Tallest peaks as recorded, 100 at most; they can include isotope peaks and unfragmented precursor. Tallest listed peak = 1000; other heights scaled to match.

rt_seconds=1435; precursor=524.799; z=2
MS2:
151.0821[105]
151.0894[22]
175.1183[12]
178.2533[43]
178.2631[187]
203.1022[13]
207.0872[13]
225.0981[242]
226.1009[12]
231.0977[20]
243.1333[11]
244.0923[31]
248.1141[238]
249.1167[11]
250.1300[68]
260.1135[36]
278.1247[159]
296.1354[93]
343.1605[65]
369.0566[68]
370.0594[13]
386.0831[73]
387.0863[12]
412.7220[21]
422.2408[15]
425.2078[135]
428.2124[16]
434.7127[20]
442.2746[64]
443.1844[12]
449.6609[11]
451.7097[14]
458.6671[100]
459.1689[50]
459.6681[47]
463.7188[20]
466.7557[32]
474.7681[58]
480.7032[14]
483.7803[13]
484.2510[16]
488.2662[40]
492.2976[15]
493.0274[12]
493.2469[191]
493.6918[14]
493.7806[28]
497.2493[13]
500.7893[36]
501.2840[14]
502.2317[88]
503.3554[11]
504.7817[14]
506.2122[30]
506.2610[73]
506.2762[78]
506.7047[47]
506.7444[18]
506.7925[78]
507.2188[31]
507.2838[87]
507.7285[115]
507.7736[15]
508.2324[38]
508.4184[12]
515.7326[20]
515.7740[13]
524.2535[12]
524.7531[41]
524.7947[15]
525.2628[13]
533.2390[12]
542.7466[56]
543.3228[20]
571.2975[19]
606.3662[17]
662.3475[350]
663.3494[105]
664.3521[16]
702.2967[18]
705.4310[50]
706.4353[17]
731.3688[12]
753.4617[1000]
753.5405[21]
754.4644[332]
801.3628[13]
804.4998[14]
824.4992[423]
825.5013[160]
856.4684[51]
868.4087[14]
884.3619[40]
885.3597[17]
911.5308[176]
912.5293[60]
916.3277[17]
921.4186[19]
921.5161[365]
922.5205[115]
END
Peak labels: 175.1183 = y1, 207.0872 = b2-H2O, 225.0981 = b2, 226.1009 = b2 isotope, 278.1247 = b3-H2O, 296.1354 = b3, 442.2746 = y4, 488.2662 = b5-H2O, 506.2762 = b5, 524.7947 = p++, 543.3228 = y5, 753.4617 = y7, 754.4644 = y7 isotope, 824.4992 = y8, 825.5013 = y8 isotope, 856.4684 = b9-H2O, 911.5308 = y9, 912.5293 = y9 isotope
Proposed peptides:
1) HSAPLTPVAR (99%)
Intensity explained: 42%; Backbone bonds with an ion: 6 of 9; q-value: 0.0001; Organism: Homo sapiens; Observed mass: 1047.583 Da; Residues the ladder does not order: P4-L5, P7-A9

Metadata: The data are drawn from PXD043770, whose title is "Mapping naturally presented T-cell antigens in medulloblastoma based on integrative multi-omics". The biological source of the sample is Homo sapiens. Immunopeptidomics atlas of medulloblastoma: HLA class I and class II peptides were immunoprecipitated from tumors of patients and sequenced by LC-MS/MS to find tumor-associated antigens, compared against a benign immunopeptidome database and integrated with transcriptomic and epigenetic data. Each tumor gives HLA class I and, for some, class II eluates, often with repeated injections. Note that the peptides were measured with no protease digestion. Fragmentation was carried out by CID, with Orbitrap Fusion Lumos as the instrument.